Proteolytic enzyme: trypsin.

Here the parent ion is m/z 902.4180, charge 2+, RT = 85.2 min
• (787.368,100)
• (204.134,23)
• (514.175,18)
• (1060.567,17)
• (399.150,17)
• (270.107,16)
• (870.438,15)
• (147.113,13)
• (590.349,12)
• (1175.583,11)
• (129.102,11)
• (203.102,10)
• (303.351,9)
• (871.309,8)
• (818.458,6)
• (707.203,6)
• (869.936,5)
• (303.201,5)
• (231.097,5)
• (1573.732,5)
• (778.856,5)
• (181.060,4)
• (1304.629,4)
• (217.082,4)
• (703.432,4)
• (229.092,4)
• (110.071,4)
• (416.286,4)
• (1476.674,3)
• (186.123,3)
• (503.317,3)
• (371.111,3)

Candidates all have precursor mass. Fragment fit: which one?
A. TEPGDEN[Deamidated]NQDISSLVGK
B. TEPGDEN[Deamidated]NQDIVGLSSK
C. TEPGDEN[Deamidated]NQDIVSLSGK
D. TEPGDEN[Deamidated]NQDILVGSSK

Candidate A: TEPGDEN[Deamidated]NQDISSLVGK. b and y ions matched in the spectrum: 15 for A, 11 for B, 12 for C and 11 for D.

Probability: 95%
Explained peaks: y1-H2O at 129.102; y1 at 147.113; y2-H2O at 186.123; a2 at 203.102; y2 at 204.134; b2 at 231.097; internal PGD at 270.107; y3 at 303.201; internal EPGD at 399.150; y4 at 416.286; y5 at 503.317; internal PGDEN[Deamidated] at 514.175; y6 at 590.349; y7 at 703.432; y15-NH3++ at 778.856; y15++ at 787.368; y8 at 818.458; y10 at 1060.567; y11 at 1175.583; y12 at 1304.629; y14 at 1476.674; y15 at 1573.732